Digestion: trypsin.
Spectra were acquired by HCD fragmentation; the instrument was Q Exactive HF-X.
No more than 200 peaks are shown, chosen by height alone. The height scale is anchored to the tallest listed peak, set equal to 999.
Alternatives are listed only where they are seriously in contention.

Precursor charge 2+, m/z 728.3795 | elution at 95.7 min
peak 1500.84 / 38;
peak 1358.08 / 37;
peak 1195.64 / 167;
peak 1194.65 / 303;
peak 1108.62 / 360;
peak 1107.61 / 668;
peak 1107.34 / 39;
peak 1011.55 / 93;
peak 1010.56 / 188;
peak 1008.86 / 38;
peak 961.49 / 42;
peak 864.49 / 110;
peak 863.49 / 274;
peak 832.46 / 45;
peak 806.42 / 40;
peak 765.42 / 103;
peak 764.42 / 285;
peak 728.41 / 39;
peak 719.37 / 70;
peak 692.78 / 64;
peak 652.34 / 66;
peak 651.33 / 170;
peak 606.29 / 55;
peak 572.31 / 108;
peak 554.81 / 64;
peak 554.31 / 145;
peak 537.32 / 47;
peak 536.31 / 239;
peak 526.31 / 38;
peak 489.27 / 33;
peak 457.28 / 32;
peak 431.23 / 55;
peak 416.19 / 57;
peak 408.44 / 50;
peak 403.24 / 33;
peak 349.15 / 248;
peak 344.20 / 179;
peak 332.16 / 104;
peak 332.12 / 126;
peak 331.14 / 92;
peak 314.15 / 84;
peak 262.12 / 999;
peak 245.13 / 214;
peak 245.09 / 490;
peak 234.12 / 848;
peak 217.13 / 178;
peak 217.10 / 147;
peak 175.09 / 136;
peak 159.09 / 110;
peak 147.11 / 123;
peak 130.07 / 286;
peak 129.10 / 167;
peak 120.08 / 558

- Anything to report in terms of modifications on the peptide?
  No, there is none to report.

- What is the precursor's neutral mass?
  Mass (neutral) 1454.744 Da, computed as (m/z − 1.00728) × 2.

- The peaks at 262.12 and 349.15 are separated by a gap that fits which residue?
  The observed gap, 87.03, agrees with the residue mass of serine (S), 87.03.

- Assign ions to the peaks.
  120.08  immonium F
129.10  y_1-H2O
147.11  y_1
217.13  int PF-CO
234.12  a_2
245.09  b_2-NH3
245.13  int PF
262.12  b_2
314.15  int FSP-H2O
331.14  b_3-H2O
332.12  b_3-NH3
332.16  int FSP
344.20  int PFV
349.15  b_3
431.23  int SPFV
457.28  int PFVL
489.27  int LDFL
536.31  y_4
537.32  y_4 iso1
554.31  y_9++
554.81  y_9++ iso1
572.31  int PFVLD
651.33  y_5
719.37  precursor-H2O++
764.42  y_6
765.42  y_6 iso1
863.49  y_7
864.49  y_7 iso1
1010.56  y_8
1107.61  y_9
1108.62  y_9 iso1
1194.65  y_10
1195.64  y_10 iso1

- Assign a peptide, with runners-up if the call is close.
  NFSPFVLDFLEK 99%

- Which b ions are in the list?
  b2 and b3.

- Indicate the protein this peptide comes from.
  Protein kinase, putative (PF3D7_0321400, C0H482), residues 248 to 259.